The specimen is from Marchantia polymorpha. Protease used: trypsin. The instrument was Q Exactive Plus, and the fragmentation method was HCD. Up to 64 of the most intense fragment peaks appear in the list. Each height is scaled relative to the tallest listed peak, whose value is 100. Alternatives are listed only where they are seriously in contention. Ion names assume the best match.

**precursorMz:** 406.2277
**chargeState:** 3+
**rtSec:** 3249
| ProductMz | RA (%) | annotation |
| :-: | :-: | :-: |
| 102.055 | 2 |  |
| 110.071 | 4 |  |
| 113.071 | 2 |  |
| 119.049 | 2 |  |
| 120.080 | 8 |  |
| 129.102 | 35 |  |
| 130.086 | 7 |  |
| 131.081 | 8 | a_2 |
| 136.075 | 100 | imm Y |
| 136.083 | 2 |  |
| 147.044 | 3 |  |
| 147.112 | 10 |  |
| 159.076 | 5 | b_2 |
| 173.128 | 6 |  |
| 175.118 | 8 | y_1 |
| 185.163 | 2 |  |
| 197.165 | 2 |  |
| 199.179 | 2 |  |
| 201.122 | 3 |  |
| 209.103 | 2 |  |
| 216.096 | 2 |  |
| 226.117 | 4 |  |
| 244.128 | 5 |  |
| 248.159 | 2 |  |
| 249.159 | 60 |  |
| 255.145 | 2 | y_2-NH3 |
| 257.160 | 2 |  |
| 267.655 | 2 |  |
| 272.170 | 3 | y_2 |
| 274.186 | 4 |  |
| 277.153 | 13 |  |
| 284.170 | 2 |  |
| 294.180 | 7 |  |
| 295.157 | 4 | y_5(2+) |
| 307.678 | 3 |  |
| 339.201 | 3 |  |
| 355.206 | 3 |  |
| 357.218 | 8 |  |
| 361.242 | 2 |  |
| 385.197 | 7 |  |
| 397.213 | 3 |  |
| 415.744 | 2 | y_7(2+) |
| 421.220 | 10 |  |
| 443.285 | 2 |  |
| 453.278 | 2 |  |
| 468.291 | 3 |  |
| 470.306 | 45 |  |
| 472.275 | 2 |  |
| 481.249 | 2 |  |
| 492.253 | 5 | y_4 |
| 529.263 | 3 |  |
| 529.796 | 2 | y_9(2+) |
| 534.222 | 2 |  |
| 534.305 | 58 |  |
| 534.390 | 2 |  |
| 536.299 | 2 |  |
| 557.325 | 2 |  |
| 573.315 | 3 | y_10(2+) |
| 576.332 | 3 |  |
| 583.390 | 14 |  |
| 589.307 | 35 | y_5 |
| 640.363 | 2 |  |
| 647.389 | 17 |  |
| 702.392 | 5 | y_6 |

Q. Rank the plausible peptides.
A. ASLDKLPGYPR
Certainty: 99%
Competing matches: -

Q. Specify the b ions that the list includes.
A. b2.

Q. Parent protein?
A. Uncharacterized protein (AXG93_412s1210, A0A176VPJ4), residues 691 to 701; the same sequence is also encoded elsewhere (other genes: 1).

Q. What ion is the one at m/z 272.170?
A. At m/z 272.170 the ion is y_2, which denotes the last 2 residues (PR), charge 1+.

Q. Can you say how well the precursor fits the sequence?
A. Theory gives m/z 406.2277; the error is then +0.1 ppm.